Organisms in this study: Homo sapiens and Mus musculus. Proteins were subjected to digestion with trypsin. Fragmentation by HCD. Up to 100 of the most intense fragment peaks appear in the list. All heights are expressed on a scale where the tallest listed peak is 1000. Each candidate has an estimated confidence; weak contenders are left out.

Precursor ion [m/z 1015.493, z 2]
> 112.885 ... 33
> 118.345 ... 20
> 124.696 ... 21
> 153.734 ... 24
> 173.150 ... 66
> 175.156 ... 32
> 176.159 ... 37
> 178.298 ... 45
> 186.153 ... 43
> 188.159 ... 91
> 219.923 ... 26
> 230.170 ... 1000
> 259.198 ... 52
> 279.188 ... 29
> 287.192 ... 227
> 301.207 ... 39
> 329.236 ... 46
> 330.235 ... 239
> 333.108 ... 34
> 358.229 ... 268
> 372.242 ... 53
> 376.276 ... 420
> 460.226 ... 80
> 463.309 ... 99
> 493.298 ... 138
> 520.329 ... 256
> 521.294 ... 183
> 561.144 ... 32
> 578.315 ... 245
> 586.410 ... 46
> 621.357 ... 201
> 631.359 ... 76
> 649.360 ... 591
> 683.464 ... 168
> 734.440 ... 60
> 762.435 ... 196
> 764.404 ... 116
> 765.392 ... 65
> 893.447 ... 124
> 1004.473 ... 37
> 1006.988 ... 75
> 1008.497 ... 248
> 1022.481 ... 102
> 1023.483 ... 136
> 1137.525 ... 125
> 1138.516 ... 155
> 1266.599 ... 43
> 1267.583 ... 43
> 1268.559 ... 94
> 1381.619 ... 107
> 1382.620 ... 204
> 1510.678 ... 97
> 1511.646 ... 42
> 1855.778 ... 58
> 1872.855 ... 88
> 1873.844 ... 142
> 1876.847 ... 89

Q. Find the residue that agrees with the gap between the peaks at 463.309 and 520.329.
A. Observed 57.020, residue mass 57.021, matched to glycine (G).

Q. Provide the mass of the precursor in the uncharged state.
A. Neutral mass: 2028.971 Da; formula: (m/z − 1.00728) × 2.

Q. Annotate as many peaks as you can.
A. [(230.170, "tag ion"), (259.198, "a1+"), (287.192, "b1+"), (330.235, "a2+"), (358.229, "b2+"), (376.276, "y1+"), (463.309, "y2+"), (493.298, "a3+"), (520.329, "y3+"), (521.294, "b3+"), (578.315, "b4+"), (621.357, "a5+"), (631.359, "y4-H2O+"), (649.360, "b5+"), (734.440, "a6+"), (762.435, "b6+"), (764.404, "y5+"), (893.447, "y6+"), (1004.473, "y7-H2O+"), (1006.988, "parent-NH3++"), (1008.497, "b8+"), (1022.481, "y7+"), (1137.525, "b9+"), (1266.599, "b10+"), (1268.559, "y9+"), (1381.619, "b11+"), (1510.678, "b12+")]

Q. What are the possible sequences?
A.
#1 [TMT6plex]-GAYGALMDEEDEGSK[TMT6plex]	0.99